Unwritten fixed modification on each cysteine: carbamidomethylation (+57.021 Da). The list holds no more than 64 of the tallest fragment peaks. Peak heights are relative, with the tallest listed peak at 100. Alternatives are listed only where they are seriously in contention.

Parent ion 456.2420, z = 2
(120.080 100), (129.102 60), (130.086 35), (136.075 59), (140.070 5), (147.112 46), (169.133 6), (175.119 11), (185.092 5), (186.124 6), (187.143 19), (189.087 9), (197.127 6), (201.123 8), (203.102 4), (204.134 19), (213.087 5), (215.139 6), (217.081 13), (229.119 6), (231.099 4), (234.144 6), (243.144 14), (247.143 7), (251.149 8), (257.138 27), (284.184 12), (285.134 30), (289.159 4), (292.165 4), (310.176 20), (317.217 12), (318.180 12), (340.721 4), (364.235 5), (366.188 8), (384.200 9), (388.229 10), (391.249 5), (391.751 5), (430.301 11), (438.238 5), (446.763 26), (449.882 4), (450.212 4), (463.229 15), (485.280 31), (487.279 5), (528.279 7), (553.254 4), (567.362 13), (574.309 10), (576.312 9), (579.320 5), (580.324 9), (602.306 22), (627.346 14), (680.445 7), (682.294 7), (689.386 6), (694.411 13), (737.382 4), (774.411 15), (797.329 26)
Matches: {"HFVAFYK": "near certain"}
Modified residues: none; Calculated monoisotopic mass: 910.4701 Da; Bonds covered: 5 of 6; Protein match: Calponin-homology (CH) domain-containing protein (cpt-2, G5ECS9)
Peak identities:
(120.080 100) <imm F>, (129.102 60) <y(1)-H2O>, (130.086 35) <y(1)-NH3>, (136.075 59) <imm Y>, (140.070 5) <?>, (147.112 46) <y(1)>, (169.133 6) <?>, (175.119 11) <?>, (185.092 5) <?>, (186.124 6) <?>, (187.143 19) <?>, (189.087 9) <?>, (197.127 6) <?>, (201.123 8) <?>, (203.102 4) <?>, (204.134 19) <?>, (213.087 5) <?>, (215.139 6) <?>, (217.081 13) <?>, (229.119 6) <?>, (231.099 4) <?>, (234.144 6) <?>, (243.144 14) <?>, (247.143 7) <internal-FV>, (251.149 8) <?>, (257.138 27) <a(2)>, (284.184 12) <?>, (285.134 30) <b(2)>, (289.159 4) <?>, (292.165 4) <y(2)-H2O>, (310.176 20) <y(2)>, (317.217 12) <?>, (318.180 12) <internal-FVA>, (340.721 4) <?>, (364.235 5) <?>, (366.188 8) <b(3)-H2O>, (384.200 9) <b(3)>, (388.229 10) <?>, (391.249 5) <?>, (391.751 5) <?>, (430.301 11) <?>, (438.238 5) <?>, (446.763 26) <?>, (449.882 4) <?>, (450.212 4) <?>, (463.229 15) <?>, (485.280 31) <?>, (487.279 5) <?>, (528.279 7) <y(4)>, (553.254 4) <?>, (567.362 13) <?>, (574.309 10) <a(5)>, (576.312 9) <?>, (579.320 5) <?>, (580.324 9) <?>, (602.306 22) <b(5)>, (627.346 14) <y(5)>, (680.445 7) <?>, (682.294 7) <?>, (689.386 6) <?>, (694.411 13) <?>, (737.382 4) <?>, (774.411 15) <y(6)>, (797.329 26) <?>

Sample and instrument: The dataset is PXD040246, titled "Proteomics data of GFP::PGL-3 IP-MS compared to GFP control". Source organism: Caenorhabditis elegans. The sample: material: embryos; treatment: heat stress (26 °C); extract: GFP-Trap immunoprecipitation. Protein digestion was performed with trypsin. Precursors were fragmented using HCD; instrument: Orbitrap Exploris 480.